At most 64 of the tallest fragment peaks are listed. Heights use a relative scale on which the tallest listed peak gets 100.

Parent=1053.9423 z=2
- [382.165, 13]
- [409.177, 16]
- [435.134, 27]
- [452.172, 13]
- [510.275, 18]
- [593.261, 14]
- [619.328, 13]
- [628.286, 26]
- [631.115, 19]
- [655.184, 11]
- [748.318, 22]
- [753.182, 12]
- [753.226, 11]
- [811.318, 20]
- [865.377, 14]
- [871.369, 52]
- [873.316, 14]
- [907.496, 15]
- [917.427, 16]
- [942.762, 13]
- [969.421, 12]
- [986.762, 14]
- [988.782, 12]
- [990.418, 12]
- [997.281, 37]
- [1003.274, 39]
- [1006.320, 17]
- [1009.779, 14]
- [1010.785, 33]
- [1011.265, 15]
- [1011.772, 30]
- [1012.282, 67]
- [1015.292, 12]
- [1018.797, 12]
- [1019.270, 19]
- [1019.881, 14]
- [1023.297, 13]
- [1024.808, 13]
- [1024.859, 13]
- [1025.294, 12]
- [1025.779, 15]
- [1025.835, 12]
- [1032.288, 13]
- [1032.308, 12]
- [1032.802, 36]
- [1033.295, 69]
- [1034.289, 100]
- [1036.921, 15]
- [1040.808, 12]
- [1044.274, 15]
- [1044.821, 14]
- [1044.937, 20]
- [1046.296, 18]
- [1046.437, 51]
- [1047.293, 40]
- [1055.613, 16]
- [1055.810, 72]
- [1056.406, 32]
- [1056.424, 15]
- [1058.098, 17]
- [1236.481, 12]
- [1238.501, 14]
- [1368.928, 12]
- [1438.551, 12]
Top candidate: ENPQSLSDPNNYHEFC[Carbamidomethyl]R, 55%
Neutral mass: 2105.870 Da
Labelled peaks: 748.318 is y5+; 871.369 is b8+; 593.261 is y4-H2O+; 452.172 is b4-NH3+; 1044.937 is precursor-H2O++

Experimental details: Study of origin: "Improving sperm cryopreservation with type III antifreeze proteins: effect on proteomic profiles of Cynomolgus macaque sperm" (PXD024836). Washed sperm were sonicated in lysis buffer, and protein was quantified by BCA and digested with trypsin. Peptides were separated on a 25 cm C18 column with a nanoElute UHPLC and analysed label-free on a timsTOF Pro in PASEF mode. The sample: organism: Macaca fascicularis; material: sperm. Proteins were proteolysed with trypsin. Spectra from timsTOF Pro.